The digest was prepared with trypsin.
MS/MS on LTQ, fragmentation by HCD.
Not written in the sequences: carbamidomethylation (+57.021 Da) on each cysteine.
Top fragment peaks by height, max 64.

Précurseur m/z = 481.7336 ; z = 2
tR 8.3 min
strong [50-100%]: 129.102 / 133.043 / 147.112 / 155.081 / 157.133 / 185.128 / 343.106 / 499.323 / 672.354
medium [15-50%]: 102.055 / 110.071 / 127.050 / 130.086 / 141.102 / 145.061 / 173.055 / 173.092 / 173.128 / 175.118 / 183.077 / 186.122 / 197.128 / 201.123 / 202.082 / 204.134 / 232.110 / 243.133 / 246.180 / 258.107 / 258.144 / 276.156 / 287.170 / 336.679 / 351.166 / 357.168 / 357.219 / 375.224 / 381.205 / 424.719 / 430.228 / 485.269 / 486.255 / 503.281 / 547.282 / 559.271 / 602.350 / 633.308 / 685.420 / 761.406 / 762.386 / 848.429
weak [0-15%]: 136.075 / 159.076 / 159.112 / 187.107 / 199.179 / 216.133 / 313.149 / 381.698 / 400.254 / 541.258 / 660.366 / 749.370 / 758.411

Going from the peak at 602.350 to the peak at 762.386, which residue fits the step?
The gap is 160.036, which matches cysteine (C) with carbamidomethylation, residue mass 160.031.

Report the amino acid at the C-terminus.
It is lysine (K).

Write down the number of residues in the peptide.
Its length is 8 residues.

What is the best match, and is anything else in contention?
EACVQEVK, 99%

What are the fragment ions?
102.055: a_1 | 129.102: y_1-H2O | 130.086: y_1-NH3 | 133.043: imm C(cam) | 147.112: y_1 | 173.092: a_2 | 183.077: b_2-H2O | 246.180: y_2 | 343.106: b_3-H2O | 375.224: y_3 | 381.698: y_6^2 | 485.269: y_4-H2O | 486.255: y_4-NH3 | 503.281: y_4 | 602.350: y_5 | 762.386: y_6

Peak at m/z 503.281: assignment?
The signal at m/z 503.281 is annotated y_4: the last 4 residues (QEVK), charge 1+.

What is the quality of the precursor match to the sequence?
We calculate m/z 481.7342, so the error is -1.3 ppm.